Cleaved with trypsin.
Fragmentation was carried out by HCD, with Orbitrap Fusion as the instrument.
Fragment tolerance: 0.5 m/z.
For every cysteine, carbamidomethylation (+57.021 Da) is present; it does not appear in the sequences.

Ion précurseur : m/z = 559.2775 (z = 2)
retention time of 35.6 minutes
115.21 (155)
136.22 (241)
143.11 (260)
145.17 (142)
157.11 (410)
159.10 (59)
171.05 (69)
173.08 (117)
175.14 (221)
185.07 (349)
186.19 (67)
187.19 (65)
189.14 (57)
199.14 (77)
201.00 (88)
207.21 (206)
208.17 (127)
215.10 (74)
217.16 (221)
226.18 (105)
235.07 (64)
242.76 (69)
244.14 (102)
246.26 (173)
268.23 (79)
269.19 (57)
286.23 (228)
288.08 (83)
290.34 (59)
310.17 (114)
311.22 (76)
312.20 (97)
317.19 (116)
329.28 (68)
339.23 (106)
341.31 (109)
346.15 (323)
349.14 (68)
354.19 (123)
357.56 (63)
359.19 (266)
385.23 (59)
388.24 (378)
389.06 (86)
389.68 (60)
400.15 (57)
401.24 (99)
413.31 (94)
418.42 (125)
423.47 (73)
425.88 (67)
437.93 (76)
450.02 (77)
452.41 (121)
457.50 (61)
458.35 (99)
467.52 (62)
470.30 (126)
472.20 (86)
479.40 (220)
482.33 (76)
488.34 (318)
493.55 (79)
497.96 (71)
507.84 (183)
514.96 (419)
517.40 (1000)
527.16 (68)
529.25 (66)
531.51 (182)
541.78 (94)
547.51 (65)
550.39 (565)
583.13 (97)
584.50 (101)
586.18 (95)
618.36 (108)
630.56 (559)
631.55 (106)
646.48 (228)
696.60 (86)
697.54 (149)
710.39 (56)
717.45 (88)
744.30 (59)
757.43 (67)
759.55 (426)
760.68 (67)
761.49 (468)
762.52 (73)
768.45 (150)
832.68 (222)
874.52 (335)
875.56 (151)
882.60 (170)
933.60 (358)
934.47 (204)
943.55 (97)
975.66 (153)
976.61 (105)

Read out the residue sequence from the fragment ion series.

The 2+ precursor at m/z 559.2775 corresponds to a neutral mass of 1116.540 Da.

y ladder, read from the C-terminal end, beginning with water plus a proton (19.018):
y1 175.14: +156.12 = R
y2 246.26: +71.12 = A
y3 317.19: +70.93 = A
y4 388.24: +71.05 = A
y5 517.40: +129.16 = E
y6 630.56: +113.16 = L/I
y7 759.55: +128.99 = E
y8 874.52: +114.97 = D
y9 975.66: +101.14 = T
What remains between the final y ion and the whole peptide (MH+)? 141.89 = maybe A + A

b ions, from the N-terminus, starting at a proton (1.007):
b2 143.11: +142.10 = maybe A + A
b3 244.14: +101.03 = T
b4 359.19: +115.05 = D
b 943.55: +584.36 = a gap, not read here
MH+ minus water minus the last b ion: 155.99 = R

Combined: [142.10 Da]TDELEAAAR. These steps give only the mass of each gap. Each L may be isoleucine.

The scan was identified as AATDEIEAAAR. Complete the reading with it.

Gap 142.10 -> AA (142.074)
Peptide mass: 1116.541 Da (calculated).

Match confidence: 0.99
Assigned peaks: 115.21 [a2], 143.11 [b2], 157.11 [y1-H2O], 175.14 [y1], 226.18 [b3-H2O], 244.14 [b3], 246.26 [y2], 317.19 [y3], 341.31 [b4-H2O], 359.19 [b4], 388.24 [y4], 389.06 [y4 13C], 437.93 [y8²⁺], 470.30 [b5-H2O], 488.34 [b5 or y9²⁺], 517.40 [y5], 550.39 [prec-H2O²⁺], 630.56 [y6], 631.55 [y6 13C], 759.55 [y7], 760.68 [y7 13C], 874.52 [y8], 875.56 [y8 13C], 943.55 [b10], 975.66 [y9], 976.61 [y9 13C]